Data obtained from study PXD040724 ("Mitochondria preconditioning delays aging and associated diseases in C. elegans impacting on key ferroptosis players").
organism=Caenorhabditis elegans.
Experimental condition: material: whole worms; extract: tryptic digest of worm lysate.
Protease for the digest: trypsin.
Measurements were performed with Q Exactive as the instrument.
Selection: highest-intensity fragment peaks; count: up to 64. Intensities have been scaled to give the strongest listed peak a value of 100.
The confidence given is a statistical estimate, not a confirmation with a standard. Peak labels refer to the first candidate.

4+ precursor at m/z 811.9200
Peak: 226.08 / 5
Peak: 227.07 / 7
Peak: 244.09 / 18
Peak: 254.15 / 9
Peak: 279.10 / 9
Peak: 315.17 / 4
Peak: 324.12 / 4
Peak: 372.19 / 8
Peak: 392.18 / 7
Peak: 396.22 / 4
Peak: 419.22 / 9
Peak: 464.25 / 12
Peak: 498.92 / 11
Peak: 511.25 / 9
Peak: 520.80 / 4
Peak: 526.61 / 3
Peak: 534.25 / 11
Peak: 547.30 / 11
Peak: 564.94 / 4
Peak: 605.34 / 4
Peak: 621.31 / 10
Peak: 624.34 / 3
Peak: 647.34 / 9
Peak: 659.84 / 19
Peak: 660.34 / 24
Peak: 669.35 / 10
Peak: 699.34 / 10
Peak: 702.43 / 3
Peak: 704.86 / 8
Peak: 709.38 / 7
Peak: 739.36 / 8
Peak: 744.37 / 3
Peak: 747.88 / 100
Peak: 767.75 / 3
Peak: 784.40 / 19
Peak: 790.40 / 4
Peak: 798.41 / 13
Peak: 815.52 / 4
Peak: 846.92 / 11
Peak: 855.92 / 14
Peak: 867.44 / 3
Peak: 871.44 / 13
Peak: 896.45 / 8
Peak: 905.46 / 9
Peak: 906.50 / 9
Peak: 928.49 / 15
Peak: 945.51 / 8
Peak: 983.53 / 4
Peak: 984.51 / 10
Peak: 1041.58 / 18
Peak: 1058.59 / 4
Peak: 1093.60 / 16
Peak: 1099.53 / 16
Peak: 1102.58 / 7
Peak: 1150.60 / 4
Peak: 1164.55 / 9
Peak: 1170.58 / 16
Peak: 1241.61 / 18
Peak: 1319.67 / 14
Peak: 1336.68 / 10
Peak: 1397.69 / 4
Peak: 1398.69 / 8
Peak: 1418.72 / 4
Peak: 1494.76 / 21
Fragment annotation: 226.08 -> b2-H2O | 227.07 -> b2-NH3 | 244.09 -> b2 | 254.15 -> PGV internal | 279.10 -> YD internal | 315.17 -> y3-NH3 | 324.12 -> b3-NH3 | 372.19 -> b7-H2O²⁺ | 396.22 -> PGVAA internal | 419.22 -> y4 | 464.25 -> b9-H2O²⁺ | 498.92 -> y15³⁺ | 520.80 -> b10-H2O²⁺ | 534.25 -> y5 | 621.31 -> y12²⁺ | 624.34 -> b6 | 647.34 -> y6 | 659.84 -> b12-H2O²⁺ | 660.34 -> b12-NH3²⁺ | 699.34 -> y14²⁺ | 709.38 -> b13-H2O²⁺ | 739.36 -> y15-NH3²⁺ | 744.37 -> b7-NH3 | 747.88 -> y15²⁺ | 784.40 -> y7 | 798.41 -> y16²⁺ | 846.92 -> y17-H2O²⁺ | 855.92 -> y17²⁺ | 867.44 -> b16-NH3²⁺ | 871.44 -> y8 | 896.45 -> y18-H2O²⁺ | 905.46 -> y18²⁺ | 928.49 -> b9-NH3 | 945.51 -> b9 | 984.51 -> y9 | 1041.58 -> b10-NH3 | 1058.59 -> b10 | 1099.53 -> y10 | 1170.58 -> y11 | 1241.61 -> y12 | 1319.67 -> b12-NH3 | 1336.68 -> b12 | 1397.69 -> y14 | 1418.72 -> b13-NH3 | 1494.76 -> y15
Candidates:
1) QDPLVAHLALYDVVN(+0.98)TPGVAADLSHIDSNAK | fairly confident, 90%
2) QDPLVAHLALYDVVNTPGVAADLSHIDSNAK selected as M+1 | doubtful, 10%
Modifications: deamidation on N15 | Formula: C143H226N38O48 | Mass error: +3.0 ppm | Share of listed intensity explained: 81% | Bonds covered: 19 of 30 | From protein: Malate dehydrogenase, mitochondrial (mdh-2, O02640) | Location: 50-80 | Protein's organism: Caenorhabditis elegans | Order not fixed by the main ion series: Q1-D2, P3-A6, H7-A9, Y11-D12, G18-V19, S28-K31